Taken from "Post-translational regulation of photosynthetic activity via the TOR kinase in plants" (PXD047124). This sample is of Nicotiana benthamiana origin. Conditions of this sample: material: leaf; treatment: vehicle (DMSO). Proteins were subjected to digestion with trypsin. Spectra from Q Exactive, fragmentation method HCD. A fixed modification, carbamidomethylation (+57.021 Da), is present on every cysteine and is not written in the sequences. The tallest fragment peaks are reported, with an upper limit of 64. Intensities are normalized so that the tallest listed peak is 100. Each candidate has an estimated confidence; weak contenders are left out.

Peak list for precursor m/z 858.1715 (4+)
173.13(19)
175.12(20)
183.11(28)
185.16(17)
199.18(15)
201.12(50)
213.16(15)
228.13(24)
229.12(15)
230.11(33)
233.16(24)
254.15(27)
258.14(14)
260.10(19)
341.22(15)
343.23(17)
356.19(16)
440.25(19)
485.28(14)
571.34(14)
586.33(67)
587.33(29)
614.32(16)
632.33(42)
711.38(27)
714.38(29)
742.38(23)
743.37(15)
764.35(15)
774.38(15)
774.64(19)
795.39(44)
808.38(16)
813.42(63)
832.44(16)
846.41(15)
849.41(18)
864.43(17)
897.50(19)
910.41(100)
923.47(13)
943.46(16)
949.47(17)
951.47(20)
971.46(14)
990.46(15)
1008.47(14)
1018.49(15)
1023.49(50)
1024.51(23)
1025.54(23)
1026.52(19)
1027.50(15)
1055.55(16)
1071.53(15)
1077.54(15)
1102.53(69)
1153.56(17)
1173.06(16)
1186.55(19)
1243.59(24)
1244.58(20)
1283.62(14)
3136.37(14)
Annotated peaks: 632.33 = y5, 795.39 = y6 +Y, 910.41 = y7 +D, 1023.49 = y8 +I, 1186.55 = y9 +Y, 1102.53 = y18^2, 201.12 = b2 +IS, 571.34 = b6, 258.14 = y2-H2O, 614.32 = y5-H2O, 183.11 = b2-H2O, 254.15 = b3-H2O, 440.25 = b5-H2O, 173.13 = a2
Likeliest peptide: ISAVSIFFETMPYRLNESTGYIDYDQLEK [0.90]
Formula: C156H233N35O50S
Error: +2.4 ppm
Cleavages seen: 8 of 28
Measured neutral mass: 3428.657 Da